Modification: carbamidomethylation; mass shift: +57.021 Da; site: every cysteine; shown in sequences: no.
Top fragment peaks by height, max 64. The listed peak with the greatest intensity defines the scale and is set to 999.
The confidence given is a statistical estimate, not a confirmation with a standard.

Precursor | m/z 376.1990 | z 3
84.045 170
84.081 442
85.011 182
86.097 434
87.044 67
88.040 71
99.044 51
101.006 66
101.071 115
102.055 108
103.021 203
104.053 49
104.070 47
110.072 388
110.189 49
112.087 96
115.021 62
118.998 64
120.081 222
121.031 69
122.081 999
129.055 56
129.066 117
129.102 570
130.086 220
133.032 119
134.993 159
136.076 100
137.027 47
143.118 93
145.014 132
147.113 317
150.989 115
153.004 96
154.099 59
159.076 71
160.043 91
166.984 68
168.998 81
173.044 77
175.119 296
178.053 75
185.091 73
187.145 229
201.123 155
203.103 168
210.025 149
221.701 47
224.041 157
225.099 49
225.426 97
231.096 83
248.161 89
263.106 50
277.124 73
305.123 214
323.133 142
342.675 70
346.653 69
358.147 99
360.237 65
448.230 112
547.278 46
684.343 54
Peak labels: 147.113 -> y1 | 248.161 -> y2 | 547.278 -> y5 | 684.343 -> y6 | 342.675 -> y6^2 | 231.096 -> b2 | 129.102 -> y1-H2O | 130.086 -> y1-NH3 | 203.103 -> a2 | 84.045 -> imm E-H2O | 84.081 -> imm K-NH3 | 86.097 -> imm L/I | 101.071 -> imm Q | 102.055 -> imm E | 110.072 -> imm H
Peptide call: TEVLHNGQTK
Conf.: 95%
PTMs: none | Error: -2.4 ppm | Share of listed intensity explained: 36% | Backbone bonds with an ion: 5 of 9 | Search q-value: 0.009 | Precursor neutral mass: 1125.575 Da | Residues the ladder does not order: T1-E2, V3-L4, N6-Q8

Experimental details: The study covers Chlamydomonas reinhardtii and Saccharomyces cerevisiae. The sample: material: cell lysate; medium: full medium with 2% glucose; extract: GFP-Trap co-immunoprecipitation, on-bead tryptic digest. The protease here was trypsin. Note that the instrument was Q Exactive HF. Fragments with a clear isotope pattern were recalculated as singly charged ions.